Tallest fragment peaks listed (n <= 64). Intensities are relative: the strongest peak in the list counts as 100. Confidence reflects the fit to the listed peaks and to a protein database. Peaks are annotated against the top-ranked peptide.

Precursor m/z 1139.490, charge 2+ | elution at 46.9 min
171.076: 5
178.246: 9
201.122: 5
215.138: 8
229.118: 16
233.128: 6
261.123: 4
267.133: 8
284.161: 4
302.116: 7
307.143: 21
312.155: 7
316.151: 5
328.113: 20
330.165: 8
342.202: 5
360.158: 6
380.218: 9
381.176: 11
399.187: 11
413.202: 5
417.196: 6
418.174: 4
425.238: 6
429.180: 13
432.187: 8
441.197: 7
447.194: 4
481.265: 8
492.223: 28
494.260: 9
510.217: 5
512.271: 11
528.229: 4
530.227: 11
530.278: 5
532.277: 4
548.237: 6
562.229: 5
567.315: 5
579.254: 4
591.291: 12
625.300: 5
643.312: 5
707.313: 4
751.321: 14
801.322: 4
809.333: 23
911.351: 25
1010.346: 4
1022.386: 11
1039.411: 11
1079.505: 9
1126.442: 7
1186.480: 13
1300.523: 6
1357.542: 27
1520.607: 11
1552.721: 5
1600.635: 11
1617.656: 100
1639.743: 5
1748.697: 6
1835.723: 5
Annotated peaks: y2 at 307.143, y4 at 492.223, y5 at 591.291, y6 at 751.321, y7 at 911.351, y8 at 1039.411, y9 at 1186.480, y10 at 1300.523, y11 at 1357.542, y12 at 1520.607, y13 at 1617.656, y13^2 at 809.333, y14 at 1748.697, y15 at 1835.723, b2 at 229.118, b3 at 342.202, b5 at 530.278, y3-17 at 418.174, y8-17 at 1022.386, y13-17 at 1600.635, b4-18 at 425.238, b5-18 at 512.271, b6-18 at 643.312, a2 at 201.122, LT internal at 215.138, PY-28 internal at 233.128, PY internal at 261.123, DLT-18 internal at 312.155, DLT internal at 330.165, DLTS internal at 417.196, PYGN internal at 432.187, PYGNF internal at 579.254, PYGNFQ internal at 707.313
Assignment: LDLTSMPYGNFQC[Carbamidomethyl]C[Carbamidomethyl]VGQC[Carbamidomethyl]K (99%)
Mods: carbamidomethylation on C13, carbamidomethylation on C14 and carbamidomethylation on C18
Chemical formula: C95H148N26O31S4
Cleavages seen: 15 of 18
Residues the ladder does not order: L1-D2, G16-Q17, C18-K19

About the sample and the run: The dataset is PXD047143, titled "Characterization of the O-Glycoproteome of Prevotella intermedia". The sample derives from Prevotella intermedia ATCC 25611 = DSM 20706. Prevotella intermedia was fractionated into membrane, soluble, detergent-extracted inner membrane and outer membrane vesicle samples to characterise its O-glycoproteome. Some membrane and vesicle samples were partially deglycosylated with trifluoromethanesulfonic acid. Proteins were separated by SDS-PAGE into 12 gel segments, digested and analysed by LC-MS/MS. Sample conditions: strain: ATCC 25611. Cleaved with trypsin. Spectra from Orbitrap Fusion Lumos.